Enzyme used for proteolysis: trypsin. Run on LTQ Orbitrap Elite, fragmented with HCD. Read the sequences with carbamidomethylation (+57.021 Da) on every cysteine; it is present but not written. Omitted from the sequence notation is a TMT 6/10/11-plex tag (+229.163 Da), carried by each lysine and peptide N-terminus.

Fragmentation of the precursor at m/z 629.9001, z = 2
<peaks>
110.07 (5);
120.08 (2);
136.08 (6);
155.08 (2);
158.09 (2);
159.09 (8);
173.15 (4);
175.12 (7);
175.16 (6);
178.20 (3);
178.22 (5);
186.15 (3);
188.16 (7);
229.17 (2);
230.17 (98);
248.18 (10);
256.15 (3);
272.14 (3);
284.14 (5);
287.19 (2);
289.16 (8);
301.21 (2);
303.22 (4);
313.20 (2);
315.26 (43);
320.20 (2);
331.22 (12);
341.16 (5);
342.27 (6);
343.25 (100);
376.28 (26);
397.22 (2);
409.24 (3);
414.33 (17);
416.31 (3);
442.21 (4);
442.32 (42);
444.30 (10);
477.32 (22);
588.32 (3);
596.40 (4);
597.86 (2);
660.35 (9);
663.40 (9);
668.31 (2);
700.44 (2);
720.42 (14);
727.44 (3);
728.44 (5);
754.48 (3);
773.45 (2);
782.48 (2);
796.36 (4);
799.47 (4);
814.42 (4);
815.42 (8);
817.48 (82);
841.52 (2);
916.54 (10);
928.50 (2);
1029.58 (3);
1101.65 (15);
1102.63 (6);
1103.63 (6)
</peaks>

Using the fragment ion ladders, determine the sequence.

In neutral form, the 2+ precursor at m/z 629.9001 has a mass of 1257.786 Da.

In the y series, reading runs from the C-terminus and begins at water plus a proton (19.018):
y1 376.28: +357.26 = K(+229.16)
y2 477.32: +101.04 = T
y3 663.40: +186.08 = W
y4 720.42: +57.02 = G
y5 817.48: +97.06 = P
y6 916.54: +99.06 = V
Mass difference, last y ion to MH+: 342.25 = L/I with the terminal +229.16

The b series is read from the N-terminus and starts from a proton (1.007):
b1 343.25: +342.24 = L/I with the terminal +229.16
b2 442.32: +99.07 = V
b4 596.40: +154.08 = a gap that fits G + P (order open)
b5 782.48: +186.08 = W
Mass difference, last b ion to MH+ minus H2O: 458.30 = a gap that fits K(+229.16) + T (order open)

Answer: the peptide is LVPGWTK, with calculated mass 1257.785 Da. Telling L from I takes more than these masses.

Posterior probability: 99%
Peak identities:
* 376.28 = y1
* 477.32 = y2
* 663.40 = y3
* 720.42 = y4
* 817.48 = y5
* 409.24 = y5^2
* 916.54 = y6
* 343.25 = b1
* 442.32 = b2
* 596.40 = b4
* 782.48 = b5
* 799.47 = y5-H2O
* 315.26 = a1
* 414.33 = a2
* 754.48 = a5
* 155.08 = int PG
* 341.16 = int PGW
* 442.21 = int PGWT
* 159.09 = imm(W)
* 230.17 = cleaved tag